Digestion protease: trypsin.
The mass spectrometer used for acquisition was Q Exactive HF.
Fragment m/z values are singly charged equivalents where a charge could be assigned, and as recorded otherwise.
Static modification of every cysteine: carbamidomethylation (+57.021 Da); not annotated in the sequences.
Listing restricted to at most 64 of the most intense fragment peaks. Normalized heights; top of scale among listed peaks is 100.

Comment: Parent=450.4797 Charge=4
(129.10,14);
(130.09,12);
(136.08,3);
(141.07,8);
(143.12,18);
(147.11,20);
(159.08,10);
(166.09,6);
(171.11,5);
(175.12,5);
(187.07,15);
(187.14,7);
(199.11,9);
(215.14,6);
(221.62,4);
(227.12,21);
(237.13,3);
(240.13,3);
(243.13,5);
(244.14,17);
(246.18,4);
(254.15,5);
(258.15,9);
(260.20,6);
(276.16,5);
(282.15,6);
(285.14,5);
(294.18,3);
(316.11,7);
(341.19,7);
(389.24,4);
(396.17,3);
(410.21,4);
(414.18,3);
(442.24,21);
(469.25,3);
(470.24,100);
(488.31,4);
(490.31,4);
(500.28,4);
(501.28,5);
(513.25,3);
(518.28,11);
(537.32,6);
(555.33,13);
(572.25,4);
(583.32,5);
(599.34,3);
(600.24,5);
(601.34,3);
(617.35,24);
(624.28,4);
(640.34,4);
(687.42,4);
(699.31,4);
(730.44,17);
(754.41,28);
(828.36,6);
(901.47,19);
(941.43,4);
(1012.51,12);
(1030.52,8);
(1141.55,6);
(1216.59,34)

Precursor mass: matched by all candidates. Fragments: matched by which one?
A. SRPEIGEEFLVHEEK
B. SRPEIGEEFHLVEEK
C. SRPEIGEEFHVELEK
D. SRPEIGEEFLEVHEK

Answer: C

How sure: confident
Ion assignments:
b4	470.24
y10	1216.59
y6	754.41
y5	617.35
y7-H2O²⁺	442.24
b2-NH3	227.12
y1	147.11
y7	901.47
int IG-CO	143.12
b2	244.14
int GE	187.07
y1-H2O	129.10
a5	555.33
y1-NH3	130.09
y8-H2O	1012.51
y4	518.28
int GE-CO	159.08
y2-H2O	258.15
y8	1030.52
int GEE	316.11
b3	341.19
y9-H2O	1141.55
int EI-CO	215.14
int IG	171.11
int FH	285.14
b5	583.32
y2	276.16
int EI	243.13
y4-H2O	500.28
b6	640.34
y3	389.24
int EFH	414.18
y5-H2O	599.34
int HV	237.13
int EFH-H2O	396.17
int EFHV	513.25